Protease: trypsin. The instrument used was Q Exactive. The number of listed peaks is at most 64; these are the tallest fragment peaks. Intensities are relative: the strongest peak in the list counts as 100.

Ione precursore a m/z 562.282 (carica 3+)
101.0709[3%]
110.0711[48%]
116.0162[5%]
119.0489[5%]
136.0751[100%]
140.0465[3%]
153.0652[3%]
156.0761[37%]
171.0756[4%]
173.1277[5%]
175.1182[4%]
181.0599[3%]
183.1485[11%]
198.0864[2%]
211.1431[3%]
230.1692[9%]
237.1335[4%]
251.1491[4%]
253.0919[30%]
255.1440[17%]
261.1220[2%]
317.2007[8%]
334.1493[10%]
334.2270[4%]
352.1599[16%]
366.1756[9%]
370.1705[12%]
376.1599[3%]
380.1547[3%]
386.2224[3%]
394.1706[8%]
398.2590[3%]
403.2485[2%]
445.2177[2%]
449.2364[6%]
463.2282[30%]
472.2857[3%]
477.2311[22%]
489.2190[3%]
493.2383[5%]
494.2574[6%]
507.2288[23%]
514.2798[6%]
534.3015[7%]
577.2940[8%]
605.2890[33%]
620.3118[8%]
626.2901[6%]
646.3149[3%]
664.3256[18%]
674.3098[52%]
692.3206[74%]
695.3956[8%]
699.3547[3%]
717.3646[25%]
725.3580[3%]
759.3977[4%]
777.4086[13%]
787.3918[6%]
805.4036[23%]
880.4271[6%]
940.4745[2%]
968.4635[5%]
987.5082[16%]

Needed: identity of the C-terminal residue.
Histidine, written H.

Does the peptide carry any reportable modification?
Yes, it bears a TMT 6/10/11-plex tag on the N-terminus and carbamidomethylation on C2.

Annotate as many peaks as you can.
y(1) +H at 156.08, y(2) +V at 255.14, y(3) +D at 370.17, y(4) +H at 507.23, y(5) +L at 620.31, y(6) +P at 717.36, y(7) +Y at 880.43, b(1) +[TMT6plex]-S at 317.20, b(2) +C[Carbamidomethyl] at 477.23, b(3) +Q at 605.29, b(4) +S at 692.32, b(5) +I at 805.40, b(6) +Y at 968.46, y(2)-H2O at 237.13, y(3)-H2O at 352.16, y(4)-H2O at 489.22, y(6)-H2O at 699.35, b(4)-H2O at 674.31, b(5)-H2O at 787.39, a(2) at 449.24, a(3) at 577.29, a(4) at 664.33, a(5) at 777.41, a(6) at 940.47, int PL-CO at 183.15, int PL at 211.14, int LH at 251.15, int HD at 253.09, int YP at 261.12, int LHD at 366.18, int PLHD at 463.23, immonium Q at 101.07, immonium H at 110.07, immonium Y at 136.08, whole tag at 230.17

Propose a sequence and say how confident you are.
[TMT6plex]-SC[Carbamidomethyl]QSIYPLHDVH
Estimated confidence: 99%

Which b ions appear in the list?
b1, b2, b3, b4, b5 and b6.

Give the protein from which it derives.
Small ribosomal subunit protein eS1 (v1g242621, A7S3J7), residues 199 to 210.